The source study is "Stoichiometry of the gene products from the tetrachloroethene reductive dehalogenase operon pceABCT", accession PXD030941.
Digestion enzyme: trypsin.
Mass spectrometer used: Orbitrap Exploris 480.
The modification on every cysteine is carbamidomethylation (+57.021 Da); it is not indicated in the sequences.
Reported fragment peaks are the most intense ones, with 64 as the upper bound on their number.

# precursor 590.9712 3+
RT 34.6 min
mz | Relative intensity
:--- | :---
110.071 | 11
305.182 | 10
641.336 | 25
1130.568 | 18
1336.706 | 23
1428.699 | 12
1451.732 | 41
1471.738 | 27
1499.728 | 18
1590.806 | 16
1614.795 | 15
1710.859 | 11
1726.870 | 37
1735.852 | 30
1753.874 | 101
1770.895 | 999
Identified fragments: 641.336 y6, 1336.706 y12, 1451.732 y13, 1130.568 b9, 1428.699 b12, 1499.728 b13, 1590.806 y14-NH3, 1471.738 a13, 1770.895 parent, 110.071 H immonium
Sequence: YRDLTHTSRPSNAPR (strong, 90%)
Chemical formula: C74H119N27O24
Calculated mass: 1769.8921 Da
Intensity explained: 85%
Bond coverage: 5 of 14
Measured neutral mass: 1769.892 Da
Order not shown by the fragments: Y1-R2, L4-R9, P10-N12, P14-R15